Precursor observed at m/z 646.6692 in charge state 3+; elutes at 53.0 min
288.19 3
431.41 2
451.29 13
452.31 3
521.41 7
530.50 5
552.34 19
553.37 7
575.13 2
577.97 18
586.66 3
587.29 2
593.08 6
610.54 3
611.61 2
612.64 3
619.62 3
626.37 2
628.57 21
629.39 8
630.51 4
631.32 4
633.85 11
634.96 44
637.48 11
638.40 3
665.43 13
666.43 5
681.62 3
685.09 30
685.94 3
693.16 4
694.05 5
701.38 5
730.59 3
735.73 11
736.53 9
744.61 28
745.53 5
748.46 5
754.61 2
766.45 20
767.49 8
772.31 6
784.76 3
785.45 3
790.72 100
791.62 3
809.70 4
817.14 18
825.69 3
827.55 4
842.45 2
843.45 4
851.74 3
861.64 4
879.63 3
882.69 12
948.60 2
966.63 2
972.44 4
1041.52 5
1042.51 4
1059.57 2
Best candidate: SGGTQQAAAAESLTLTYIR
Posterior probability: 99%
Alternatives: none
Formula: C82H136N24O30 | Backbone bonds with an ion: 12 of 18
Assigned peaks: y_2 at 288.19; y_3 at 451.29; y_4 at 552.34; y_5 at 665.43; y_6 at 766.45; y_7 at 879.63; y_8 at 966.63; y_14 2+ at 754.61; b_8 at 701.38; b_9 at 772.31; b_10 at 843.45; b_11 at 972.44; b_12 at 1059.57; b_14 2+ at 637.48; b_16 2+ at 744.61; b_18 2+ at 882.69; y_6-H2O at 748.46; y_8-H2O at 948.60; b_12-H2O at 1041.52; b_13-H2O 2+ at 577.97; b_14-H2O 2+ at 628.57; b_15-H2O 2+ at 685.09; b_17-H2O 2+ at 817.14; y_3 isotope at 452.31; y_4 isotope at 553.37; y_5 isotope at 666.43; y_6 isotope at 767.49

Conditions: Digested with trypsin. MS2 spectra: CID, acquired on LTQ Orbitrap Velos. Fragments were measured at unit resolution, so match them within 0.5 m/z.